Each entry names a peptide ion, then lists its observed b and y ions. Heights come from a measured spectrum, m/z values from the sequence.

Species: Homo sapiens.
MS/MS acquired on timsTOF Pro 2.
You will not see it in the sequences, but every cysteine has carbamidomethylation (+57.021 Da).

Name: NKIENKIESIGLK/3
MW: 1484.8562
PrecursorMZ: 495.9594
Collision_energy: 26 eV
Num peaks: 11
260.197 42 y2
356.229 51 b3
444.282 100 y8++
485.272 19 b4
501.303 98 y9++
517.334 9 y5
599.315 35 b5
622.366 55 y11++
646.377 47 y6
727.410 23 b6
759.461 80 y7

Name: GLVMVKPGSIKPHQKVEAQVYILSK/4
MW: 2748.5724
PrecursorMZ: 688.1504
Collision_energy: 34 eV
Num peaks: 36
171.113 46 b2
234.145 52 y2
270.181 60 b3
347.229 40 y3
401.222 61 b4
425.755 41 y7++
460.313 10 y4
500.290 9 b5
575.329 62 y10++
604.365 21 b12++
623.376 23 y5
703.406 42 y12++
722.445 28 y6
725.438 17 b7
771.936 55 y13++
782.459 34 b8
820.462 20 y14++
850.503 18 y7
850.506 30 b16++
884.509 100 y15++
921.540 44 y8
941.051 25 y16++
982.575 51 b10
984.568 22 y17++
1013.078 54 y18++
1014.575 40 b19++
1050.583 59 y9
1061.605 31 y19++
1064.109 18 b20++
1110.670 38 b11
1125.652 21 y20++
1145.641 60 b21++
1149.651 8 y10
1175.186 16 y21++
1277.746 17 y11
1542.864 8 y13

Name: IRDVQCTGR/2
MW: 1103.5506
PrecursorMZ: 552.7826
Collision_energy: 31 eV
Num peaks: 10
333.188 51 y3
385.219 46 b3
484.288 35 b4
493.219 100 y4
612.346 29 b5
621.277 43 y5
720.346 52 y6
835.373 11 y7
873.425 53 b7
930.446 29 b8